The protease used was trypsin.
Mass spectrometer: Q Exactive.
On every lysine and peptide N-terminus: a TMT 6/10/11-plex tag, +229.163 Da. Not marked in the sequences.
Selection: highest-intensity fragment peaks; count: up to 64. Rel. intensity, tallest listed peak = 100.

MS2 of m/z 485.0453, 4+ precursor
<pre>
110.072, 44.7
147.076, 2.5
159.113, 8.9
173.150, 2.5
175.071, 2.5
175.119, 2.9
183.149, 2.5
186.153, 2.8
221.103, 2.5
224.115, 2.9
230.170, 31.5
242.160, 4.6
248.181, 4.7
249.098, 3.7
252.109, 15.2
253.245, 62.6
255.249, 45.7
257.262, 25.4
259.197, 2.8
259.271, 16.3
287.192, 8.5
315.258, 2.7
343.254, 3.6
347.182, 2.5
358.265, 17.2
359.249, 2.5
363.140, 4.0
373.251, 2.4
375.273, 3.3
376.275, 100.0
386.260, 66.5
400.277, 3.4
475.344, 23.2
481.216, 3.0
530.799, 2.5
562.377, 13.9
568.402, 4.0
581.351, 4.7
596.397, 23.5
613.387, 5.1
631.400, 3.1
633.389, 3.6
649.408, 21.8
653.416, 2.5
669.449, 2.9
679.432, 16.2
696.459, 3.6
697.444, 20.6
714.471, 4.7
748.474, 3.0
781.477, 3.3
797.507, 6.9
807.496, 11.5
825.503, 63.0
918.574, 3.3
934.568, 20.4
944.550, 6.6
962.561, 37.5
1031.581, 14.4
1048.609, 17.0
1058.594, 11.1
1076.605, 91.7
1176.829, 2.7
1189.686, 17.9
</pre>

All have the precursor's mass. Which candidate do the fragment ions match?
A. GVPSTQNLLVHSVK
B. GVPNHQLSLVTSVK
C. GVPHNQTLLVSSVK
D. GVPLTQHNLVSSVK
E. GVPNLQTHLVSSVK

Choose D, GVPLTQHNLVSSVK. Per candidate, the matched b and y ions number 5 for A, 5 for B, 9 for C, 13 for D and 9 for E.

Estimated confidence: 99%
Peak annotations:
- 376.275: y1
- 1076.605: b8
- 386.260: b2
- 825.503: b6
- 110.072: imm. H
- 962.561: b7
- 230.170: cleaved tag
- 596.397: b4
- 475.344: y2
- 649.408: y4
- 697.444: b5
- 934.568: a7
- 1189.686: b9
- 358.265: a2
- 1048.609: a8
- 679.432: b5-H2O
- 252.109: int. HN
- 562.377: y3
- 807.496: b6-H2O
- 1058.594: b8-H2O
- 287.192: b1
- 797.507: a6
- 944.550: b7-H2O
- 568.402: a4
- 631.400: y4-H2O
- 748.474: y5
- 481.216: int. TQHN
- 669.449: a5
- 224.115: int. HN-CO
- 259.197: a1
- 175.071: int. SS
- 147.076: int. SS-CO
- 359.249: y1-NH3